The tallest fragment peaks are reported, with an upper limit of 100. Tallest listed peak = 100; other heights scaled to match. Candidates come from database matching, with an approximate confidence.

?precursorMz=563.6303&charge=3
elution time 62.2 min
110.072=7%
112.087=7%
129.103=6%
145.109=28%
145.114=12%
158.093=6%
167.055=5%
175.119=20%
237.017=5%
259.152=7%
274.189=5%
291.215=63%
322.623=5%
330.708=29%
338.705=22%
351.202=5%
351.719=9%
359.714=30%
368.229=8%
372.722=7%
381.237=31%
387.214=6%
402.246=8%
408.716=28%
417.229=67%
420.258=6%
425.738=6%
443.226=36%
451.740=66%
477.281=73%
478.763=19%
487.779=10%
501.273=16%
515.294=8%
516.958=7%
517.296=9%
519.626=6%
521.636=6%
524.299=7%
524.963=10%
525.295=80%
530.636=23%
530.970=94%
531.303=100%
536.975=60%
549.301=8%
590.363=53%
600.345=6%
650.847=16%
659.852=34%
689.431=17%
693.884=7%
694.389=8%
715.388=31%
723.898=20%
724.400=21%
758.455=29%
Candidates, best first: {"[+144.1021]-NFRRDS[+79.9663]VLGEK[+144.1021]": "99%"}
Formula: C64[13C]6H118N21[15N]2O23P
Calculated mass: 1687.8651 Da
Precursor mass error: +2.4 ppm
Intensity explained: 55%
Backbone bonds with an ion: 8 of 10
Protein's organism: Mus musculus
Neutral mass: 1687.869 Da
Peak identities:
ion	m/z
immonium R-NH3	112.087
tag ion	145.109
b1	259.152
y1-NH3	274.189
y1	291.215
b4-NH3 2+	351.202
b4 2+	359.714
y2-H2O	402.246
b5-NH3 2+	408.716
b5 2+	417.229
y2	420.258
b6-H3PO4 2+	451.740
y3	477.281
b7-H3PO4 2+	501.273
y8-H3PO4 2+	515.294
prec-H3PO4 3+	530.970
prec-H3PO4 3+ isotope	531.303
y4	590.363
b10-H3PO4 2+	650.847
y5	689.431
y6-H3PO4	758.455

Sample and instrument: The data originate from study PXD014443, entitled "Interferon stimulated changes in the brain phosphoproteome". Biological source: Mus musculus. The study asks how type I interferon (IFN-α) changes protein phosphorylation in the brain. Primary mouse microglia and astrocytes were treated with IFN-α for 0, 5, 15 and 30 min, and cerebella of transgenic GIFN39 mice with brain-targeted IFN-α production were compared with wild-type mice. Conditions were multiplexed with isobaric labels, and peptides were split into phospho-enriched and non-phosphorylated populations with HILIC fractionation. Recorded for this sample: material: primary astrocytes; extract: singly phosphorylated peptides; fraction: 2. Proteolytic enzyme: trypsin. Instrument: Q Exactive.